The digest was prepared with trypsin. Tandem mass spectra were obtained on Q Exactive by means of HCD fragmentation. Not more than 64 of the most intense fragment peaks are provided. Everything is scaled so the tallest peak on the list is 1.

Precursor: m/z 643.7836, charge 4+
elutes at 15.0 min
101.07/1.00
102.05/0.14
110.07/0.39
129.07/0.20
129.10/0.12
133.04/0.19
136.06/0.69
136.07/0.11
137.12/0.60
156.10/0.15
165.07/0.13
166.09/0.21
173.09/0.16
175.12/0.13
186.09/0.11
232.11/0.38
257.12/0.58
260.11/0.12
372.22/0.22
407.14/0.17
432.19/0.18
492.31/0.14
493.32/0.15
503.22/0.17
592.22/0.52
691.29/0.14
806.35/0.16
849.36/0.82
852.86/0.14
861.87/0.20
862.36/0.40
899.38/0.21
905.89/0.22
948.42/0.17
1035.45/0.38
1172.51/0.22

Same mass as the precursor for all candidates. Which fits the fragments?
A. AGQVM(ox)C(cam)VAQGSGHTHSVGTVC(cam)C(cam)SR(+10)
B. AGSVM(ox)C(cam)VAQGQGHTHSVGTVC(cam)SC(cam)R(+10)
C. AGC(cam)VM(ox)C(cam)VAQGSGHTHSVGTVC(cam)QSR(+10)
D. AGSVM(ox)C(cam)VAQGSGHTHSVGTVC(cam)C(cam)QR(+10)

AGQVM(ox)C(cam)VAQGSGHTHSVGTVC(cam)C(cam)SR(+10), choice A.

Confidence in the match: secure
Ion assignments:
101.07	a2
110.07	imm. H
129.07	b2
133.04	imm. C(cam)
186.09	internal GQ
232.11	internal C(cam)V-CO
257.12	b3
260.11	internal C(cam)V
407.14	internal VM(ox)C(cam)
432.19	y3
503.22	b5
592.22	y4
691.29	y5
806.35	y15^2
849.36	y7
861.87	y16-NH3^2
862.36	y16-NH3^2 iso1
905.89	y17^2
948.42	y8
1035.45	y9
1172.51	y10